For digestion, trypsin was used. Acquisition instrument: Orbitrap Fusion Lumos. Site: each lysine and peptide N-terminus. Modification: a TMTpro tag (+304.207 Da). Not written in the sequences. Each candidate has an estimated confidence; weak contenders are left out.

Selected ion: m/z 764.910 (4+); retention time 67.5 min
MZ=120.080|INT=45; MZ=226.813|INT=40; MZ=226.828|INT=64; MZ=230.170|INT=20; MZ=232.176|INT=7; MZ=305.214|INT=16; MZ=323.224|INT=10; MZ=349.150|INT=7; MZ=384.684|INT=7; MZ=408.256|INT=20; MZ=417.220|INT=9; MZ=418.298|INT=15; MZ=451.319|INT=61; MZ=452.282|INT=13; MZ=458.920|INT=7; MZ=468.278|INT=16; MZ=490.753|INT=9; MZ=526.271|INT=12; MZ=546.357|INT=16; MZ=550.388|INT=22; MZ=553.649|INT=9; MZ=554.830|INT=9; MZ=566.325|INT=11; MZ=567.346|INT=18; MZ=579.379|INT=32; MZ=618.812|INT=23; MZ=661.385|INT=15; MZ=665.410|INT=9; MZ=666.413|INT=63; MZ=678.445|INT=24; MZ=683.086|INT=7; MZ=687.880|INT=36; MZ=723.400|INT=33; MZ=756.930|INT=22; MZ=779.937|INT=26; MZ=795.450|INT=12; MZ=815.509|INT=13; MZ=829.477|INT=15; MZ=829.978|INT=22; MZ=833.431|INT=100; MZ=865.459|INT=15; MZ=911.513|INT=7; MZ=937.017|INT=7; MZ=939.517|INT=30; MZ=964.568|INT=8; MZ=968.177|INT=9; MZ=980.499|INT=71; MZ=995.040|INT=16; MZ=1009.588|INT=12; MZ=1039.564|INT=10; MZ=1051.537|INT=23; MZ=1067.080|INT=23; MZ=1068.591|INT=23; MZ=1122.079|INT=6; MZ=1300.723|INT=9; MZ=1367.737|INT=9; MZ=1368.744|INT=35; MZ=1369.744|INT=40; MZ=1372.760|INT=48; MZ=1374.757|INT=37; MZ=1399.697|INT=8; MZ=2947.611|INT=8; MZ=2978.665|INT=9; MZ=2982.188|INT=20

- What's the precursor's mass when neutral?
  A neutral mass of 3055.611 Da follows from (m/z − 1.00728) × 4.

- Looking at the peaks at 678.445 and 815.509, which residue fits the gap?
  The gap comes to 137.064. The residue that fits is histidine (H), residue mass 137.059.

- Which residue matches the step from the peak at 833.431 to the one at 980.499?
  gap=147.068; residue=phenylalanine (F); residue mass=147.068

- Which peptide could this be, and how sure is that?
  - LGADGDFAQGYVIAHEVGHHVQK: 99%

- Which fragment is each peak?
  m/z 120.080: immonium F
m/z 305.214: intact tag
m/z 349.150: internal QGY
m/z 408.256: y4++
m/z 418.298: b1
m/z 451.319: y1
m/z 458.920: y9+++
m/z 468.278: y5-NH3++
m/z 546.357: b3
m/z 554.830: y7++
m/z 579.379: y2
m/z 661.385: b4
m/z 678.445: y3
m/z 687.880: y9++
m/z 723.400: y10++
m/z 779.937: y11++
m/z 815.509: y4
m/z 829.477: y12++
m/z 829.978: y12++ 13C
m/z 833.431: b6
m/z 939.517: y14++
m/z 980.499: b7
m/z 995.040: y15-NH3++
m/z 1009.588: y6
m/z 1051.537: b8
m/z 1374.757: y9